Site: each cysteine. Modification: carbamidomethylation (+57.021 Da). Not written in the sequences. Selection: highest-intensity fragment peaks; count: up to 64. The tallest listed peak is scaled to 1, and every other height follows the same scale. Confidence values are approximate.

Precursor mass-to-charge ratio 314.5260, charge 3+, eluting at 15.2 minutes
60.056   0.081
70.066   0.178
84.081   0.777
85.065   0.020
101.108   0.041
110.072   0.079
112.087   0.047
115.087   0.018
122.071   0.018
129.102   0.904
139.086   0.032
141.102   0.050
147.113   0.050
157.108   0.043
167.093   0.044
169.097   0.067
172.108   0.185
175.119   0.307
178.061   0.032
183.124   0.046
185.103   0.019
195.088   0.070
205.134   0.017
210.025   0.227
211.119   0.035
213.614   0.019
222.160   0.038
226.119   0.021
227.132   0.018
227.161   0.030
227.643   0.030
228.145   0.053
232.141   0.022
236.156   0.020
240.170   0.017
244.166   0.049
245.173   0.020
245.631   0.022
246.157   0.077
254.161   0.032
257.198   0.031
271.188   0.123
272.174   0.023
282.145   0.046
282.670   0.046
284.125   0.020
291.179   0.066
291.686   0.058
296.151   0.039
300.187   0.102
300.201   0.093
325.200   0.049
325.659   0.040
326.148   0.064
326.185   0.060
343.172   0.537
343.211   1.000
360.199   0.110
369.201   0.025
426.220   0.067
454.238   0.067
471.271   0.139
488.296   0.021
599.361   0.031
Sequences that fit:
1. RADKKPAR - 0.99
Modified residues: none
Chemical formula: C39H72N16O11
Error: -0.5 ppm
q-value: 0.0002
Species: Homo sapiens
Explained peaks: 70.066 (P immonium), 84.081 (K-NH3 immonium), 101.108 (K immonium), 112.087 (R-NH3 immonium), 141.102 (internal PA-CO), 157.108 (y1-H2O), 169.097 (internal PA), 172.108 (y3++), 175.119 (y1), 211.119 (b2-NH3), 227.132 (b4-H2O++), 227.643 (y4-NH3++), 228.145 (b2), 236.156 (y4++), 246.157 (y2), 257.198 (internal KK), 291.179 (b5-H2O++), 291.686 (y5-NH3++), 300.187 (b5++), 300.201 (y5++), 325.200 (y3-H2O), 326.148 (b3-NH3), 326.185 (y3-NH3), 343.172 (b3), 343.211 (y3), 454.238 (b4-NH3), 471.271 (b4), 599.361 (b5)

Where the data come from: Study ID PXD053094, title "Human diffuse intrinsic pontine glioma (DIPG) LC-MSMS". Organism of origin: Homo sapiens. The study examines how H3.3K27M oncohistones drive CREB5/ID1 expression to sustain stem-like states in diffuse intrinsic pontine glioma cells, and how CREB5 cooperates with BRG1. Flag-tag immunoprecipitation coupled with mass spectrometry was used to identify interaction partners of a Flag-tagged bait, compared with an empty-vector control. Sample details: material: anti-Flag immunoprecipitate from whole-cell lysate; extract: Flag affinity pull-down, SDS-PAGE gel bands. Digestion enzyme: trypsin. Recorded with HCD fragmentation (instrument: Q Exactive HF).